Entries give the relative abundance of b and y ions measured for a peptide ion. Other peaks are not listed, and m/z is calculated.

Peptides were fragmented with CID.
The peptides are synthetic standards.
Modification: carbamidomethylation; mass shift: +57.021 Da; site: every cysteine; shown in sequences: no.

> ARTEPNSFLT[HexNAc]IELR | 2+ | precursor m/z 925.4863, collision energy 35
288.203; 18 "y2" | 329.193; 5 "b3" | 417.246; 2 "y3" | 458.236; 47 "b4" | 508.762; 2 "b9²⁺" | 530.330; 5 "y4" | 669.331; 8 "b6" | 696.872; 1 "y10²⁺"
717.367; 2 "b11²⁺" | 756.363; 5 "b7" | 781.888; 5 "b12²⁺" | 811.917; 1 "y12²⁺" | 834.457; 6 "y5" | 838.430; 5 "b13²⁺" | 889.968; 9 "y13²⁺" | 903.432; 49 "b8"
947.541; 3 "y6" | 1016.516; 8 "b9" | 1094.609; 4 "y7" | 1181.641; 9 "y8" | 1295.684; 3 "y9" | 1320.643; 2 "b10" | 1392.737; 100 "y10" | 1433.727; 3 "b11"
1521.780; 5 "y11" | 1562.770; 48 "b12" | 1622.827; 14 "y12" | 1675.854; 26 "b13"

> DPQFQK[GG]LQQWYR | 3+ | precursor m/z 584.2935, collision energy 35
175.119; 5 "y1" | 213.087; 5 "b2" | 262.634; 2 "y3²⁺" | 326.664; 4 "y4²⁺" | 338.182; 28 "y2" | 341.146; 12 "b3" | 390.693; 14 "y5²⁺" | 429.709; 12 "b6²⁺"
447.235; 18 "y6²⁺" | 486.251; 16 "b7²⁺" | 488.214; 31 "b4" | 524.262; 61 "y3" | 550.280; 43 "b8²⁺" | 568.304; 37 "y7²⁺" | 614.309; 19 "b9²⁺" | 616.273; 35 "b5"
632.333; 21 "y8²⁺" | 652.320; 100 "y4" | 705.867; 73 "y9²⁺" | 707.349; 11 "b10²⁺" | 769.897; 18 "y10²⁺" | 780.379; 69 "y5" | 788.881; 6 "b11²⁺" | 818.423; 6 "y11²⁺"
858.410; 13 "b6" | 893.463; 13 "y6" | 971.495; 11 "b7" | 1099.553; 2 "b8"

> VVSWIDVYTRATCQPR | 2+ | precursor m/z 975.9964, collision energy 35
400.230; 1 "y3" | 560.261; 4 "y4" | 576.783; 2 "y9²⁺" | 585.340; 1 "b5" | 626.317; 100 "y10²⁺" | 661.309; 6 "y5" | 683.830; 6 "y11²⁺" | 700.366; 2 "b6"
732.346; 11 "y6" | 833.412; 3 "y13²⁺" | 876.928; 6 "y14²⁺" | 926.462; 3 "y15²⁺" | 1152.558; 2 "y9" | 1219.647; 6 "b10" | 1251.626; 2 "y10" | 1290.684; 3 "b11"
1366.653; 1 "y11" | 1391.732; 3 "b12" | 1551.762; 2 "b13" | 1679.821; 7 "b14"

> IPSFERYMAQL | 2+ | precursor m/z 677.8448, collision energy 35
211.144; 2 "b2" | 260.160; 6 "y2" | 298.176; 2 "b3" | 331.198; 5 "y3" | 445.245; 3 "b4" | 447.229; 3 "b7²⁺" | 455.726; 1 "y7²⁺" | 462.238; 1 "y4"
529.260; 5 "y8²⁺" | 548.268; 5 "b9²⁺" | 574.287; 10 "b5" | 612.298; 76 "b10²⁺" | 621.303; 100 "y10²⁺" | 625.301; 4 "y5" | 730.388; 4 "b6" | 781.403; 5 "y6"
893.452; 5 "b7" | 910.445; 7 "y7" | 1024.492; 21 "b8" | 1057.514; 4 "y8" | 1095.529; 24 "b9" | 1144.546; 16 "y9" | 1223.588; 2 "b10" | 1241.598; 5 "y10"

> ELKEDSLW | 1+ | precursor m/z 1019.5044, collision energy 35
371.229; 7 "b3" | 405.213; 2 "y3" | 500.271; 13 "b4" | 520.240; 6 "y4" | 615.298; 22 "b5" | 649.283; 6 "y5" | 702.330; 16 "b6" | 777.378; 43 "y6"
815.415; 100 "b7" | 890.462; 16 "y7"

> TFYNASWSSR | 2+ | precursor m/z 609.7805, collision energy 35
249.123; 23 "b2" | 262.151; 5 "y2" | 311.651; 1 "y5²⁺" | 349.183; 22 "y3" | 412.187; 10 "b3" | 485.723; 27 "y8²⁺" | 526.230; 7 "b4" | 535.262; 19 "y4"
559.257; 4 "y9²⁺" | 597.267; 22 "b5" | 622.294; 50 "y5" | 684.299; 6 "b6" | 693.331; 21 "y6" | 807.374; 33 "y7" | 870.378; 8 "b7" | 957.410; 4 "b8"
970.438; 100 "y8" | 1044.442; 2 "b9"

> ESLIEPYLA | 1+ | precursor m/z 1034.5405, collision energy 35
443.250; 1 "b4" | 463.255; 64 "y4" | 572.293; 7 "b5" | 592.298; 12 "y5" | 705.382; 5 "y6" | 818.466; 3 "y7" | 832.409; 16 "b7" | 945.493; 100 "b8"

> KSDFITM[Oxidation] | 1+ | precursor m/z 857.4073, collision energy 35
267.101; 10 "y2" | 331.161; 10 "b3" | 380.185; 1 "y3" | 478.230; 10 "b4" | 527.253; 12 "y4" | 591.314; 100 "b5" | 642.280; 4 "y5" | 692.361; 68 "b6"
729.312; 9 "y6"

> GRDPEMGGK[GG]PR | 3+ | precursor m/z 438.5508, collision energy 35
175.119; 4 "y1" | 214.130; 2 "b2" | 257.658; 16 "y3²⁺" | 272.172; 50 "y2" | 278.130; 8 "b5²⁺" | 286.169; 20 "y4²⁺" | 314.680; 57 "y5²⁺" | 329.157; 44 "b3"
343.650; 25 "b6²⁺" | 372.161; 14 "b7²⁺" | 380.200; 100 "y6²⁺" | 400.671; 42 "b8²⁺" | 426.210; 14 "b4" | 493.248; 47 "y8²⁺" | 514.310; 11 "y3" | 521.740; 51 "b9²⁺"
550.761; 4 "y9²⁺" | 555.252; 90 "b5" | 570.267; 1 "b10²⁺" | 571.331; 31 "y4" | 628.353; 75 "y5" | 686.293; 31 "b6" | 743.314; 8 "b7" | 759.393; 14 "y6"
800.336; 2 "b8"

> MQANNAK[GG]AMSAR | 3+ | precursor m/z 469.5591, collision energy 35
175.119; 4 "y1" | 232.618; 2 "y4²⁺" | 246.156; 6 "y2" | 260.106; 22 "b2" | 331.143; 6 "b3" | 333.188; 26 "y3" | 389.205; 30 "y6²⁺" | 424.724; 17 "y7²⁺"
436.706; 17 "b7²⁺" | 445.186; 41 "b4" | 464.229; 43 "y4" | 481.745; 12 "y8²⁺" | 535.266; 83 "y5" | 537.745; 10 "b9²⁺" | 538.767; 10 "y9²⁺" | 559.229; 12 "b5"
574.285; 100 "y10²⁺" | 581.261; 4 "b10²⁺" | 630.266; 36 "b6" | 638.315; 31 "y11²⁺" | 777.404; 8 "y6" | 848.441; 1 "y7"

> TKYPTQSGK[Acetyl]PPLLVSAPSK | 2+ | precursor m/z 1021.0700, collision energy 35
331.198; 9 "y3" | 393.213; 6 "b3" | 402.235; 2 "y4" | 456.282; 1 "y9²⁺" | 489.267; 10 "y5" | 490.266; 2 "b4" | 504.808; 2 "y10²⁺" | 588.335; 9 "y6"
589.861; 2 "y11²⁺" | 591.314; 2 "b5" | 618.372; 1 "y12²⁺" | 701.419; 10 "y7" | 719.372; 8 "b6" | 725.917; 2 "y14²⁺" | 727.406; 2 "b13²⁺" | 776.441; 1 "y15²⁺"
776.940; 7 "b14²⁺" | 806.404; 6 "b7" | 814.503; 5 "y8" | 820.456; 3 "b15²⁺" | 824.967; 43 "y16²⁺" | 855.975; 2 "b16²⁺" | 863.426; 3 "b8" | 904.501; 2 "b17²⁺"
906.499; 54 "y17²⁺" | 911.556; 5 "y9" | 948.017; 4 "b18²⁺" | 970.546; 1 "y18²⁺" | 1008.609; 100 "y10" | 1033.531; 19 "b9" | 1130.584; 2 "b10" | 1178.714; 5 "y11"
1235.736; 17 "y12" | 1322.768; 27 "y13" | 1340.721; 8 "b12" | 1450.826; 4 "y14" | 1453.805; 6 "b13" | 1551.874; 3 "y15" | 1552.873; 14 "b14" | 1639.905; 3 "b15"
1648.927; 16 "y16" | 1710.943; 18 "b16" | 1811.990; 1 "y17" | 1895.027; 1 "b18"